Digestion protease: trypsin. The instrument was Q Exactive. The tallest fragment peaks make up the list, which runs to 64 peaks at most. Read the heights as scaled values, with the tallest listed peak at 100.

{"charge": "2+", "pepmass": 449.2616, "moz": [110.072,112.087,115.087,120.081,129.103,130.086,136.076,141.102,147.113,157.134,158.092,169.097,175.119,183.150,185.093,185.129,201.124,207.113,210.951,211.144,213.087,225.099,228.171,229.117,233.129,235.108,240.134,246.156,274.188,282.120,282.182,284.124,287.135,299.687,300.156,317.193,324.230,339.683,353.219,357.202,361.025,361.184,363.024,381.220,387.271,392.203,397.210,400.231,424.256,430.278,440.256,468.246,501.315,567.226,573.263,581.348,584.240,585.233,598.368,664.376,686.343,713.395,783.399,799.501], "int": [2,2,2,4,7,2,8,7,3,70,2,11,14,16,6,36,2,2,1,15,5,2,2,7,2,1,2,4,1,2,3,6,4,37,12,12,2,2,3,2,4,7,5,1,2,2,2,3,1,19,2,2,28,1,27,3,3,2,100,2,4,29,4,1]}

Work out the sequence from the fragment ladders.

Precursor m/z 449.2616, charge 2+, neutral mass 896.509 Da.

y ladder, read from the C-terminal end, beginning with water plus a proton (19.018):
y1 175.119: +156.101 = R
y2 246.156: +71.037 = A
y3 317.193: +71.037 = A
y4 430.278: +113.085 = L/I
y5 501.315: +71.037 = A
y6 598.368: +97.053 = P
y7 713.395: +115.027 = D
Spacing between the final y ion and MH+: 184.12 = a gap consistent with A + L/I

The b ladder begins at 1.007 (a proton) and is read from the N-terminus:
b2 185.129: +184.122 = a gap consistent with A + L/I
b3 300.156: +115.027 = D
b4 397.210: +97.054 = P
b5 468.246: +71.036 = A

Reading, N- to C-terminus: <184.122>DPALAAR (unresolved stretches are given as masses). Read L as L or I.

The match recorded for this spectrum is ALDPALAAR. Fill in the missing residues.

AL accounts for the 184.122 gap (calc. 184.121).
The whole peptide comes to 896.508 Da, against 896.509 measured.

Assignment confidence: near certain, 99%
Marked peaks: y6 at 598.37 | a2 at 157.13 | y6^2 at 299.69 | b2 at 185.13 | y7 at 713.40 | y5 at 501.32 | y4 at 430.28 | y1 at 175.12 | y3 at 317.19 | b3 at 300.16 | PA internal at 169.10 | PA-28 internal at 141.10 | LD internal at 229.12 | DP-28 internal at 185.09 | DPA internal at 284.12 | DP internal at 213.09 | y2 at 246.16 | PALA internal at 353.22 | PAL internal at 282.18 | y7^2 at 357.20 | b4 at 397.21 | b5 at 468.25 | LD-28 internal at 201.12 | y1-17 at 158.09 | Imm-R-17 at 112.09 | precursor-18^2 at 440.26 | PALAA internal at 424.26